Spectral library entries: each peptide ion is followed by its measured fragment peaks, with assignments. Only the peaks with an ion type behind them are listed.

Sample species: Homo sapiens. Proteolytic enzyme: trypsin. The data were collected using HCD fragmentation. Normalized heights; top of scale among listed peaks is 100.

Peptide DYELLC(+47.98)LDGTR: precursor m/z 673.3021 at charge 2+
[825.377,3][y7] [807.369,2][y7-H2O] [712.291,12][y6] [694.281,5][y6-H2O] [561.299,49][y5]
[543.287,5][y5-H2O] [521.223,7][b4] [448.215,89][y4] [430.204,10][y4-H2O] [408.140,35][b3]
[406.199,2][internal YEL] [390.127,2][b3-H2O] [380.146,2][a3] [356.217,1][internal ELL] [338.209,2][internal ELL-H2O]
[333.188,59][y3] [316.162,1][y3-NH3] [315.177,4][y3-H2O] [293.114,4][internal YE] [279.098,40][b2]
[276.166,11][y2] [265.119,1][internal YE-CO] [261.088,2][b2-H2O] [251.103,100][a2] [243.133,4][internal EL]
[215.139,4][internal EL-CO] [175.119,21][y1] [158.092,2][y1-NH3]
How sure: 0.90